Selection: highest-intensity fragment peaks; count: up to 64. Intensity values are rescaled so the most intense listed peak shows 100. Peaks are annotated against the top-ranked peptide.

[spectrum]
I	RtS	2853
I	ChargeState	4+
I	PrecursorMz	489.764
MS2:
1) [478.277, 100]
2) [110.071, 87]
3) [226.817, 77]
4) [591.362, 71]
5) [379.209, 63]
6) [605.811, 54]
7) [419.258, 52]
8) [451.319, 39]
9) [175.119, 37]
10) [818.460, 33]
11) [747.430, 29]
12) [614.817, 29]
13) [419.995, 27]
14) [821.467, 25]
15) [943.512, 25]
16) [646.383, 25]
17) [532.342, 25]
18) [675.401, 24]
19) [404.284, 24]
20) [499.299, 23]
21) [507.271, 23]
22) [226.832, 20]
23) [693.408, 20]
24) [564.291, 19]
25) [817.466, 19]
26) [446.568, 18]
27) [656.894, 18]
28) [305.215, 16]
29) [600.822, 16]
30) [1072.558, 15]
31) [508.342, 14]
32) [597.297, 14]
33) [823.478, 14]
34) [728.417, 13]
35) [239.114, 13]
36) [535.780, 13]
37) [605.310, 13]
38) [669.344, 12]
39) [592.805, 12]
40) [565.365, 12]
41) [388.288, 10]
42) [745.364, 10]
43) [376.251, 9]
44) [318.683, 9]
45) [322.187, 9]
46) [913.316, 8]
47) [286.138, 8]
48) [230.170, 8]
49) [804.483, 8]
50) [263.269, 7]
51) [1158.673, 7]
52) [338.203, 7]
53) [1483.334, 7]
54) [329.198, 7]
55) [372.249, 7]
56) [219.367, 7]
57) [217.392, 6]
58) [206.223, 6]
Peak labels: 175.119 = y1; 322.187 = y2; 379.209 = y3; 478.277 = y4; 591.362 = y5; 728.417 = y6; 943.512 = y9; 1072.558 = y10; 605.310 = y11(2+); 419.258 = b1; 532.342 = b2; 646.383 = b3; 747.430 = b4; 507.271 = b6(2+); 535.780 = b7(2+); 564.291 = b8(2+); 614.817 = b9(2+); 605.811 = b9-18(2+); 239.114 = TH internal; 110.071 = imm(H); 305.215 = tag ion
Best match: [TMTpro]-NINTHEGGTHLVGFR 99%
Modifications: a TMTpro tag on the N-terminus
Calculated monoisotopic mass: 1955.0298 Da
Intensity explained: 55%
Bonds covered: 14 of 14
From protein: DNA gyrase subunit B (gyrB, Q6MRR8)
Organism: Bdellovibrio bacteriovorus
Neutral mass: 1955.027 Da

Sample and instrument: Proteolytic enzyme: trypsin. Run on Orbitrap Fusion Lumos.